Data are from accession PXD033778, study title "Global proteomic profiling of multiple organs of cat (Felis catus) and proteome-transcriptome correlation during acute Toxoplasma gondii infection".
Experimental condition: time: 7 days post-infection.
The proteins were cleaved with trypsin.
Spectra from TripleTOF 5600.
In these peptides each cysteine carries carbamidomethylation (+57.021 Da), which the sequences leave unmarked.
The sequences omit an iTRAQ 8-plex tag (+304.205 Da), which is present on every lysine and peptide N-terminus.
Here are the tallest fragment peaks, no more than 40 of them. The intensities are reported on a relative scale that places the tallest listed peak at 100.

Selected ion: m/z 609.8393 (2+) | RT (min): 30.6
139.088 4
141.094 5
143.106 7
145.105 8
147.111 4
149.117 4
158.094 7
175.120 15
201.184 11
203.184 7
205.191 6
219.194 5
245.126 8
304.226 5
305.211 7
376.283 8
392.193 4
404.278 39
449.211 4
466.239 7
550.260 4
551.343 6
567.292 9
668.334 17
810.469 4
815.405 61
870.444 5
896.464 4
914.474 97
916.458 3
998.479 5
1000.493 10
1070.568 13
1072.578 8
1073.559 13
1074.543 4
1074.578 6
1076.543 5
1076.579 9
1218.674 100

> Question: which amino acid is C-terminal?
Arginine (R)

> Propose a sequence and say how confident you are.
VFTTGFSR (firm)

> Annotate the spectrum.
m/z 175.12: y1+
m/z 466.24: y4+
m/z 567.29: y5+
m/z 668.33: y6+
m/z 815.41: y7+
m/z 404.28: b1+
m/z 551.34: b2+
m/z 810.47: b5+
m/z 158.09: y1-NH3+
m/z 245.13: y2-NH3+
m/z 392.19: y3-NH3+
m/z 449.21: y4-NH3+
m/z 550.26: y5-NH3+
m/z 376.28: a1+
m/z 1218.67: prec+
m/z 305.21: cleaved tag